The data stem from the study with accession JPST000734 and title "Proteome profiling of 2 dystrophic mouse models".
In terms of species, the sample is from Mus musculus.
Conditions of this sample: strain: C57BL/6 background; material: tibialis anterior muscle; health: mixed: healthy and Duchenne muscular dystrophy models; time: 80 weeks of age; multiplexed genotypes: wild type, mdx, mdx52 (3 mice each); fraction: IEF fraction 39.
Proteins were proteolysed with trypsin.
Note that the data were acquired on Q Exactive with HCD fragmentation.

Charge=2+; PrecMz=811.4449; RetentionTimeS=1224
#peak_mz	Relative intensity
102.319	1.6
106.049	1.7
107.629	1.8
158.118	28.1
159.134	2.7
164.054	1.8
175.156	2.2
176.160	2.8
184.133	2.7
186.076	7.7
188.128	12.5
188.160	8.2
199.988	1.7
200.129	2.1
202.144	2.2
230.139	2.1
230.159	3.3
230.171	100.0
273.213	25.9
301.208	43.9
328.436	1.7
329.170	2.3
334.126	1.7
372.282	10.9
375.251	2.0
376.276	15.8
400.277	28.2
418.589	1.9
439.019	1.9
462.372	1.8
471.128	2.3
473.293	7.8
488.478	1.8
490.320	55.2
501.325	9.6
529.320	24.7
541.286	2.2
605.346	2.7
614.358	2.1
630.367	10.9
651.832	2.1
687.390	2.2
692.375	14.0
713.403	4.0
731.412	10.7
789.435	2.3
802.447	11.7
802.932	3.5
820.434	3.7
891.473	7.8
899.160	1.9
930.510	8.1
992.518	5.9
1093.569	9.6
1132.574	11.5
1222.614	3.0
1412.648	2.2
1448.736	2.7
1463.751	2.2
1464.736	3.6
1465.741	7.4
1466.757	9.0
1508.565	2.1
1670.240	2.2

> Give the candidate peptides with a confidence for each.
{"[TMT6plex]-AVETTAQSDNK[TMT6plex]": "99%"}

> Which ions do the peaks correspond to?
376.28 = y1+ +K[TMT6plex]; 490.32 = y2+ +N; 605.35 = y3+ +D; 692.38 = y4+ +S; 820.43 = y5+ +Q; 891.47 = y6+ +A; 992.52 = y7+ +T; 1093.57 = y8+ +T; 1222.61 = y9+ +E; 301.21 = b1+ +[TMT6plex]-A; 400.28 = b2+ +V; 529.32 = b3+ +E; 630.37 = b4+ +T; 731.41 = b5+ +T; 802.45 = b6+ +A; 930.51 = b7+ +Q; 1132.57 = b9+ +SD; 473.29 = y2-NH3+; 713.40 = b5-H2O+; 273.21 = a1+; 372.28 = a2+; 501.33 = a3+; 802.93 = p-NH3++; 230.17 = whole tag

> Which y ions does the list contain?
y1, y2, y3, y4, y5, y6, y7, y8 and y9.

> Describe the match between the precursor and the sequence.
m/z calculated: 811.4435. Resulting error: +1.7 ppm.